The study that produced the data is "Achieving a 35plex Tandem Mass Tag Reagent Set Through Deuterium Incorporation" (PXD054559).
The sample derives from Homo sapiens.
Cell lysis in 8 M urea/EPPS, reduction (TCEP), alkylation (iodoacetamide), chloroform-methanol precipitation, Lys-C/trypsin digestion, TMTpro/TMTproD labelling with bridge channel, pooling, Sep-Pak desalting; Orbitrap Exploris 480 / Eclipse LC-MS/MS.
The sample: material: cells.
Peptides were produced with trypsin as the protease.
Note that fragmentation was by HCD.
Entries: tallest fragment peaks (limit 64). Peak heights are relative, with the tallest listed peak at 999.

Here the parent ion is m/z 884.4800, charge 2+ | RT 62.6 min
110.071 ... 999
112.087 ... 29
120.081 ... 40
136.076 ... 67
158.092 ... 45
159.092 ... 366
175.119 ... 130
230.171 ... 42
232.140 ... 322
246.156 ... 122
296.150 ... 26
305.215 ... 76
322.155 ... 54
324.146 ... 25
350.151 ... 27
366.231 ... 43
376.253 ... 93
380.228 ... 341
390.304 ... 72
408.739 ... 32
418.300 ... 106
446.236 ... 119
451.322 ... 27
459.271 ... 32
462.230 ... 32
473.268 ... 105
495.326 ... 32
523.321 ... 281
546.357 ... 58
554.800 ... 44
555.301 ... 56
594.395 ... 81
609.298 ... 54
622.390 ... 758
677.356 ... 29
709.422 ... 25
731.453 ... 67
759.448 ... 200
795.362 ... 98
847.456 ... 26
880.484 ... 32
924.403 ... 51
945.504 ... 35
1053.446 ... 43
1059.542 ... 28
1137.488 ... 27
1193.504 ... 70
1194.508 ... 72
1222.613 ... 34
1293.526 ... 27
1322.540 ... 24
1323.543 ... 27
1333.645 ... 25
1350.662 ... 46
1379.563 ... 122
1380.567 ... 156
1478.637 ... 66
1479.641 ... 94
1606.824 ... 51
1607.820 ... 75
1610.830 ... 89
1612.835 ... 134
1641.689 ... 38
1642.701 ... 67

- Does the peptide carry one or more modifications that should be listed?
  Yes, the peptide has a TMTpro tag on the N-terminus.

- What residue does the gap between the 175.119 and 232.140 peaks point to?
  Spacing 57.021 -> glycine (G), residue mass 57.021.

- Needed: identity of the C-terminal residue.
  Arginine [R].

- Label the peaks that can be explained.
  175.119 [y1], 232.140 [y2], 446.236 [y4], 945.504 [y9], 1059.542 [y10], 1222.613 [y11], 1350.662 [y12], 418.300 [b1], 546.357 [b2], 709.422 [b3], 880.484 [b5], 158.092 [y1-NH3], 1333.645 [y12-NH3], 390.304 [a1], 112.087 [imm. R-NH3], 136.076 [imm. Y], 305.215 [whole tag]

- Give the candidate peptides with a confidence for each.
  [TMTpro]-IQYNGLTLDVDGR
Certainty: 0.99
Alternative assignments: nothing close

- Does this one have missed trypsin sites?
  No site was missed.

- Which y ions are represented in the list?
  y1, y2, y4, y9, y10, y11 and y12.

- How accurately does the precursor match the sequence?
  The theoretical m/z is 884.4817, which gives an error of -1.9 ppm.